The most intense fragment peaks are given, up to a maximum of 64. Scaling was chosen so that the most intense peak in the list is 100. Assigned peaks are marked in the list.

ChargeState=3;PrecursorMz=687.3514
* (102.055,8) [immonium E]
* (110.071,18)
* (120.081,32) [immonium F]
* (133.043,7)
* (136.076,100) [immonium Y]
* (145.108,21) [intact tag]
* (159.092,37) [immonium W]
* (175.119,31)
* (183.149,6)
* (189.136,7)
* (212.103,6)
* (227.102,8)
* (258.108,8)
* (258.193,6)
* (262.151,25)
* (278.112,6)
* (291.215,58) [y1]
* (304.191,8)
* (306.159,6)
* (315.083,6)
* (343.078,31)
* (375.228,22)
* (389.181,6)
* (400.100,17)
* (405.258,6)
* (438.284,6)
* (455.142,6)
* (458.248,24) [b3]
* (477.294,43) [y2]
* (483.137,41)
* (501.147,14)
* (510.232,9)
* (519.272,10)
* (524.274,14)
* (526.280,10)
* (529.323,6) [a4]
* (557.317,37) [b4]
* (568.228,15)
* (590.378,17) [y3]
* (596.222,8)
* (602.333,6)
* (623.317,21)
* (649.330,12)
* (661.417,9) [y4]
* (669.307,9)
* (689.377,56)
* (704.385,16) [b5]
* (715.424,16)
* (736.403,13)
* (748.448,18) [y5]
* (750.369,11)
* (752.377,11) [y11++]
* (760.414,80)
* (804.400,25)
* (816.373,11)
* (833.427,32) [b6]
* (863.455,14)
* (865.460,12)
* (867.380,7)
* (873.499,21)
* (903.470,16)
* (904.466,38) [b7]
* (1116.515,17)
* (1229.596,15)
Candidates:
  [+144.1021]-QGQVFEAYNMSALWK[+144.1021] (99%)
Modified residues: an iTRAQ 4-plex tag on the N-terminus and an iTRAQ 4-plex tag on K15; Calculated monoisotopic mass: 2059.0441 Da; Species: Mus musculus; Observed mass: 2059.032 Da; Cleavage: one end was not made by the enzyme

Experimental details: Organism of origin: Mus musculus. Recorded for this sample: material: sperm; itraq mix: Cmtm4 knockout and wild type. The digestion used trypsin. Acquired on Q Exactive.